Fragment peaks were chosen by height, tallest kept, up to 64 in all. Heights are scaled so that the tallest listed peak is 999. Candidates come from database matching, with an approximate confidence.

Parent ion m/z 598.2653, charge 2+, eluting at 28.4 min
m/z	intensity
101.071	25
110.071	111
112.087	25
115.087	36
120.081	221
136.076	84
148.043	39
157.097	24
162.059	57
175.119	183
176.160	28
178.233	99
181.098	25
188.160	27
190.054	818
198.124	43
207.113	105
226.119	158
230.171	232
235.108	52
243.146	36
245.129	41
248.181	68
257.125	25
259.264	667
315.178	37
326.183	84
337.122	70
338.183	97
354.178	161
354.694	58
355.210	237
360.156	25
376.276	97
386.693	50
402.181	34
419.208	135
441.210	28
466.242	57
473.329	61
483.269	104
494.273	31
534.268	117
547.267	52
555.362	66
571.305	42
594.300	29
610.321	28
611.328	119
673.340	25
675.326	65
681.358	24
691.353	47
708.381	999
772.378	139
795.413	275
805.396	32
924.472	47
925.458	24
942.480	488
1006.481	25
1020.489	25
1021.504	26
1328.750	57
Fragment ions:
ion	m/z
y(1)	175.119
y(3)	419.208
y(4)	547.267
y(5)	675.326
y(6)	772.378
y(6)^2+	386.693
y(8)	1006.481
b(1)	190.054
b(2)	337.122
y(3)-CH4SO	355.210
y(3)-NH3	402.181
y(4)-CH4SO	483.269
y(5)-CH4SO	611.328
y(6)-CH4SO	708.381
y(6)-CH4SO^2+	354.694
y(7)-CH4SO	795.413
y(8)-CH4SO	942.480
b(3)-CH4SO	360.156
a(1)	162.059
internal PQQ	354.178
internal SPQQ	441.210
immonium Q	101.071
immonium R-NH3	112.087
immonium F	120.081
Peptide candidates:
1) [Acetyl]-M[Oxidation]FSPQQPM[Oxidation]R	0.99
Modifications: acetylation on the N-terminus, oxidation on M1 and oxidation on M8
Formula: C50H78N14O16S2
Monoisotopic mass: 1194.5162 Da
Share of listed intensity explained: 60%
Bonds covered: 7 of 8
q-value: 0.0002
From protein: Uncharacterized protein YqfQ (yqfQ, P54474)
Location: 1-9

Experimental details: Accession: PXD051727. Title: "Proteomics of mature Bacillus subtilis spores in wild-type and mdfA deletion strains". The sample derives from Bacillus subtilis PY79. The sample: strain: PY79; material: mature spores; extract: high pH reversed-phase peptide fraction; fraction: 2. Protease for the digest: trypsin. The instrument in this experiment was Orbitrap Fusion.